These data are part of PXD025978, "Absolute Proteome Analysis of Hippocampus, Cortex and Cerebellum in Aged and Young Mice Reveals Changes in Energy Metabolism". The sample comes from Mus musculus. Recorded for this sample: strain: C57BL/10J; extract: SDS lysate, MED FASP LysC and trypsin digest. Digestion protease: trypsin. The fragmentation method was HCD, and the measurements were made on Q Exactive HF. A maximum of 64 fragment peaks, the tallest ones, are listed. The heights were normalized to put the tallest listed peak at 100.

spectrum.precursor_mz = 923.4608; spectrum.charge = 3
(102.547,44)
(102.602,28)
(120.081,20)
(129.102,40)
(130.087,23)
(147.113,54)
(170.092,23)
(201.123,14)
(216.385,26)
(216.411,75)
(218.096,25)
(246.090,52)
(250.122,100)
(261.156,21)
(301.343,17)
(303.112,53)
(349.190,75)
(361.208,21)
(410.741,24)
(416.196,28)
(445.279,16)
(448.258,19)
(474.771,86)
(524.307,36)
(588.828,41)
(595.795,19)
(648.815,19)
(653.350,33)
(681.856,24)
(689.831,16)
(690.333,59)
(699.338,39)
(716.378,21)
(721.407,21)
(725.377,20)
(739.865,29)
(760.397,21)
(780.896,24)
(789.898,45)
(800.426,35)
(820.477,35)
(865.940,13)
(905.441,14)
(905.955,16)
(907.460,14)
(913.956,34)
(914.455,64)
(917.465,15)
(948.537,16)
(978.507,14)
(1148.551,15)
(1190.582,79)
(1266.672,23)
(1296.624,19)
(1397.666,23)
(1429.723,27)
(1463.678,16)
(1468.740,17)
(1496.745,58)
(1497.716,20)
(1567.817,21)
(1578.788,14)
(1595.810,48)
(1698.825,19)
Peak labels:
mz,ion
147.113,y1
261.156,y3
445.279,y5
760.397,y7
907.460,y8
978.507,y9
1190.582,y11
595.795,y11 2+
1463.678,y14
721.407,b6
361.208,b6 2+
820.477,b7
410.741,b7 2+
948.537,b8
474.771,b8 2+
524.307,b9 2+
588.828,b10 2+
653.350,b11 2+
681.856,b12 2+
725.377,b13 2+
1578.788,b14
789.898,b14 2+
129.102,y1-H2O
130.087,y1-NH3
716.378,b13-H2O 2+
780.896,b14-H2O 2+
917.465,p-H2O 3+
120.081,imm(F)
Candidate peptides: {"VLRSQHVQVEEGSEPDAFWEALGGK": "99%"}
Calculated mass: 2767.3566 Da
Error: +1.4 ppm
Explained intensity: 40%
Cleavages seen: 15 of 24
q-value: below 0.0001
Source protein: Gelsolin (Gsn, P13020)
Organism: Mus musculus
Looks chimeric with: NMGLYGERVGAFTVVCK, 2+, precursor 922.46. Ions: b2 246.090, y2 250.122, b3 303.112, y3 349.190, b4 416.196, y4 448.258, b11 1148.551